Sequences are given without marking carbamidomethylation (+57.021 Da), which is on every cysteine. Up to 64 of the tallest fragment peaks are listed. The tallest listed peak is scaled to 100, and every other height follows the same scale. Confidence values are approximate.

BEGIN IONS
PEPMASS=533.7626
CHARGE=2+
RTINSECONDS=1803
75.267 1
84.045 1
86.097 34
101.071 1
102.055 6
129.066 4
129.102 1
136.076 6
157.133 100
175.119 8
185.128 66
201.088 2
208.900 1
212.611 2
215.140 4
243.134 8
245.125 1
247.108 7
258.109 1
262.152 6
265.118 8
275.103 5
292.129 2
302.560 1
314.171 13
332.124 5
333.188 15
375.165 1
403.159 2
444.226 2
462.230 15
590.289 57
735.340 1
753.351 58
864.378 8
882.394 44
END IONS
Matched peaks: {"E-H2O immonium": 84.045, "L/I immonium": 86.097, "GA-CO internal": 101.071, "E immonium": 102.055, "GA internal": 129.066, "Y immonium": 136.076, "a2": 157.133, "y1": 175.119, "b2": 185.128, "AE internal": 201.088, "LE-CO internal": 215.140, "LE internal": 243.134, "y2-NH3": 245.125, "GAE internal": 258.109, "y2": 262.152, "YGA internal": 292.129, "b3": 314.171, "y3": 333.188, "y4": 462.230, "y6": 590.289, "y7-H2O": 735.340, "y7": 753.351, "y8-H2O": 864.378, "y8": 882.394}
ID: ALEYGAEASR
Est. probability: 99%
Formula: C45H71N13O17
Explained intensity: 93%
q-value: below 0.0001
From protein: Argininosuccinate synthase (argG, A0ACD4B6H0)
Position in protein: 60-69
Measured neutral mass: 1065.511 Da
Residues the ladder does not order: A1-L2, G5-A6

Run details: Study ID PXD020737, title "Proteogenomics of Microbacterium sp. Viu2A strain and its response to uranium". Species sampled: Microbacterium sp. Recorded for this sample: strain: Viu2A. For digestion, trypsin was used. Spectrometer: Q Exactive HF.